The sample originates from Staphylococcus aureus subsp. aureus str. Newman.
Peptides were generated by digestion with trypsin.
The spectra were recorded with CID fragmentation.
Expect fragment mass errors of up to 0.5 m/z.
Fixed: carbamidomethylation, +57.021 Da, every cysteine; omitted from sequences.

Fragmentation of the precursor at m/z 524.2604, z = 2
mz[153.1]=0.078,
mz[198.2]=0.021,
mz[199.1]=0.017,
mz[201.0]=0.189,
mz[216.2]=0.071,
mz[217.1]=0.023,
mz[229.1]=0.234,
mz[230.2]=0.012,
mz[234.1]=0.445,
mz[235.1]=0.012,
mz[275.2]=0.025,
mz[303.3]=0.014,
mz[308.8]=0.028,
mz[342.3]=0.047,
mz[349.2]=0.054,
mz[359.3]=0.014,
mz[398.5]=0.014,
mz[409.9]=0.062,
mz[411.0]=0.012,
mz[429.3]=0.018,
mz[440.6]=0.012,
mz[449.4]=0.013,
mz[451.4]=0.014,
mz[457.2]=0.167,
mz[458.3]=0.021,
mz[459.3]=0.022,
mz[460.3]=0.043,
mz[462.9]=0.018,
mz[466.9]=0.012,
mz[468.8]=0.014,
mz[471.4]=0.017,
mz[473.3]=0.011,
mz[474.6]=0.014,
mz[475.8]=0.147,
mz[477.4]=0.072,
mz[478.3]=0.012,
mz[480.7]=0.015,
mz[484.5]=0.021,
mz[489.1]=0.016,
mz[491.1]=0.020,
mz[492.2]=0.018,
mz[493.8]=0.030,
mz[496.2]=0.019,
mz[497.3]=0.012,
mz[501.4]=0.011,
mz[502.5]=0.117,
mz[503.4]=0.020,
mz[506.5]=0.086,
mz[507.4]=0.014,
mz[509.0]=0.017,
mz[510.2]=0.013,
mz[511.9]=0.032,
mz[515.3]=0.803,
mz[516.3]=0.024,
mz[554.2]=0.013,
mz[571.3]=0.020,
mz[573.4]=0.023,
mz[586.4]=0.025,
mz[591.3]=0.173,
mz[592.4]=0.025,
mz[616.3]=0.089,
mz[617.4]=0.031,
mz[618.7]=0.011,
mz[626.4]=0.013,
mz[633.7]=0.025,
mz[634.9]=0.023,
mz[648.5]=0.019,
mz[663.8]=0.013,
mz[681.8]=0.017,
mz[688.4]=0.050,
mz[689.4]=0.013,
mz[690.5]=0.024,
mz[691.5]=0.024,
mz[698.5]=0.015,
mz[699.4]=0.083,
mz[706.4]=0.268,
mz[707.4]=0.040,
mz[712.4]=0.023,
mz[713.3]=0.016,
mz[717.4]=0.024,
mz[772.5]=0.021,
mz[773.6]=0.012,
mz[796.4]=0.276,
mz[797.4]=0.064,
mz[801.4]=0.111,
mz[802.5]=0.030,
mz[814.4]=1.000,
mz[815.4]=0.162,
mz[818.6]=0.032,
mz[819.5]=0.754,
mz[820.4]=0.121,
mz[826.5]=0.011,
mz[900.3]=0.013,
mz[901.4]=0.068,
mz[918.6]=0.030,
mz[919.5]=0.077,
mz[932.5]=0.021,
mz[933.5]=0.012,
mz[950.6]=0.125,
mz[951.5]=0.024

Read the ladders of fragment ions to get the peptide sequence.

Precursor record: m/z 524.2604 | charge 2+ | neutral mass 1046.506 Da.

y series, C-terminal end first, starting from the mass of water plus a proton (19.018):
y2 234.1: +215.1 = a gap that could be K/Q + S, or N + T
y3 349.2: +115.1 = D
y4 477.4: +128.2 = K/Q
y5 591.3: +113.9 = N
y6 706.4: +115.1 = D
y7 819.5: +113.1 = L/I
y8 950.6: +131.1 = M
Intact peptide (MH+) less the final y ion: 96.9 = P

The b ladder begins at 1.007 (a proton) and is read from the N-terminus:
b2 229.1: +228.1 = a gap that could be D + L/I, or E + V, or M + P, or N + N
b3 342.3: +113.2 = L/I
b4 457.2: +114.9 = D
b6 699.4: +242.2 = a gap that could be E + L/I, or K/Q + N
b7 814.4: +115.0 = D
b8 901.4: +87.0 = S
Taking water and the last b ion from MH+ leaves 128.1 = K/Q

Match: PMIDNKDSK, calculated mass 1046.507 Da. The masses do not tell L from I or K from Q, so that choice is not read from the ladders.

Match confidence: 99%
Peak identities:
mz,ion
814.4,b7
515.3,prec-H2O^2
819.5,y7
234.1,y2
796.4,b7-H2O
706.4,y6
229.1,b2
201.0,a2
591.3,y5
457.2,b4
815.4,b7 13C
475.8,y8^2
950.6,y8
820.4,y7 13C
801.4,y7-H2O
699.4,b6
477.4,y4
216.2,y2-H2O
901.4,b8
349.2,y3
688.4,y6-H2O
342.3,b3
460.3,y4-NH3
707.4,y6 13C
592.4,y5 13C
951.5,y8 13C
573.4,y5-H2O
459.3,y4-H2O
932.5,y8-H2O
458.3,b4 13C
689.4,y6-H2O 13C
933.5,y8-H2O 13C
478.3,y4 13C